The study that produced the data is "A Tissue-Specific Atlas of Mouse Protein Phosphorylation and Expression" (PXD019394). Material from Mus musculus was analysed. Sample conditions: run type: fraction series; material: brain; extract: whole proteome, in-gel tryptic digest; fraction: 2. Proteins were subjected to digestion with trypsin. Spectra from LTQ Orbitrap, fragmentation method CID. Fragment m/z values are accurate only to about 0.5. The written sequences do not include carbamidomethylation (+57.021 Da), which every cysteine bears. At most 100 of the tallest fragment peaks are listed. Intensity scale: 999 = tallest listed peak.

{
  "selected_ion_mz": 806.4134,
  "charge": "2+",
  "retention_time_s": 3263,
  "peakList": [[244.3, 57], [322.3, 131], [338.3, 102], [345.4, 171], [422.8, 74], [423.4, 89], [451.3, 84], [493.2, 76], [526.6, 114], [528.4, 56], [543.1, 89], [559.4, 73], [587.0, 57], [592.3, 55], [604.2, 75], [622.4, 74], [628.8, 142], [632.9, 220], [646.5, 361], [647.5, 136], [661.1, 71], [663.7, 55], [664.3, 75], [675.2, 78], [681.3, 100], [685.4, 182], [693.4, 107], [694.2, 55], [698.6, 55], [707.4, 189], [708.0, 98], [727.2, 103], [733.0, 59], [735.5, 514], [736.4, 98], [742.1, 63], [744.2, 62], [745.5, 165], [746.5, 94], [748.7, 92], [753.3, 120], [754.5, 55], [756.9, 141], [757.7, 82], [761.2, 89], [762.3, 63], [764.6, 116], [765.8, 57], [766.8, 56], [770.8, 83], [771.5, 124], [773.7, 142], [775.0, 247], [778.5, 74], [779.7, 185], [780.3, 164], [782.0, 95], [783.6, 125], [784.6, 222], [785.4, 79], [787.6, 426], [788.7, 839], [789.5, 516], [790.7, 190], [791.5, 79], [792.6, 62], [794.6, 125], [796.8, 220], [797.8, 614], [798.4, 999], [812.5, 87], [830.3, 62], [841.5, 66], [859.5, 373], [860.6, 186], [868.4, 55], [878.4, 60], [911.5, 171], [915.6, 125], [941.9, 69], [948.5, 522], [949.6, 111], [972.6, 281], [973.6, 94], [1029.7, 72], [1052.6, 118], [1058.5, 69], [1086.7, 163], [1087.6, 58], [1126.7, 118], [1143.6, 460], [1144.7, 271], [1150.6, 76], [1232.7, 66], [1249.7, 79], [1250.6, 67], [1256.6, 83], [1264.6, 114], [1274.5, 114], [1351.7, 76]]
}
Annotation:
  244.3 y2
  338.3 b3-H2O
  345.4 y3
  451.3 b4-H2O
  559.4 y5
  622.4 b6-H2O
  646.5 y6
  647.5 y6 M+1
  693.4 y13^2
  735.5 b7-H2O
  742.1 y14^2
  745.5 y7
  746.5 y7 M+1
  753.3 b7
  754.5 b7 M+1
  797.8 p-H2O^2
  841.5 y8-H2O
  859.5 y8
  860.6 y8 M+1
  948.5 b9-H2O
  972.6 y9
  973.6 y9 M+1
  1086.7 y10
  1087.6 y10 M+1
  1143.6 y11
  1144.7 y11 M+1
  1150.6 b11-H2O
  1249.7 b12-H2O
  1256.6 y12
  1351.7 b13-NH3
Shortlist:
1. EPEIGNLNVSDVTPK - 99%
Modified residues: none
Chemical formula: C69H114N18O26
Calculated monoisotopic mass: 1610.8152 Da
Intensity explained: 37%
Bond coverage: 12 of 14
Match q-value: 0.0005
From protein: Tenascin (Tnc, Q80YX1)
Protein positions: 1347-1361
Taxon: Mus musculus
Measured neutral mass: 1610.812 Da
Order taken from the database: D11-V12, P14-K15